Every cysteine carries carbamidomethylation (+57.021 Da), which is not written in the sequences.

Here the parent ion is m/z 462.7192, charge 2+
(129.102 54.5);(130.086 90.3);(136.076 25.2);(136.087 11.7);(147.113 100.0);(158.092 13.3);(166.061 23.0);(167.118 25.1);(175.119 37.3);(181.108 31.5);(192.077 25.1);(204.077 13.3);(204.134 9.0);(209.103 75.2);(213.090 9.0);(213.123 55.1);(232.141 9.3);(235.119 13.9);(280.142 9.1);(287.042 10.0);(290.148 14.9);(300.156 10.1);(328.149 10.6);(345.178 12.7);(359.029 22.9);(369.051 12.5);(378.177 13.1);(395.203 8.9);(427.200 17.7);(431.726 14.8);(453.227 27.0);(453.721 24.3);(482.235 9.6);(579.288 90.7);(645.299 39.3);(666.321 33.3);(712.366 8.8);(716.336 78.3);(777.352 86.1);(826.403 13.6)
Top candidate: AHASYYGR, 0.99
Mods: none
Molecular formula: C41H57N13O12
Monoisotopic mass: 923.4250 Da
Bond coverage: 6 of 7
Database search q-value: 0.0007
What each peak is: y1+ (175.119), y2+ (232.141), y3+ (395.203), y5+ (645.299), y6+ (716.336), y7++ (427.200), b2+ (209.103), b3+ (280.142), y1-NH3+ (158.092), y3-NH3+ (378.177), a2+ (181.108), imm Y (136.076)

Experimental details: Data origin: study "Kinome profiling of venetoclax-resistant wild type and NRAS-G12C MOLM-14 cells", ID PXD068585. The sample was sourced from Homo sapiens. Experimental condition: strain: MOLM-14; material: cells; genotype: NRAS G12C; extract: multiplexed kinase inhibitor bead enrichment. Digestion enzyme: trypsin. Tandem mass spectra were obtained on Q Exactive HF by means of HCD fragmentation.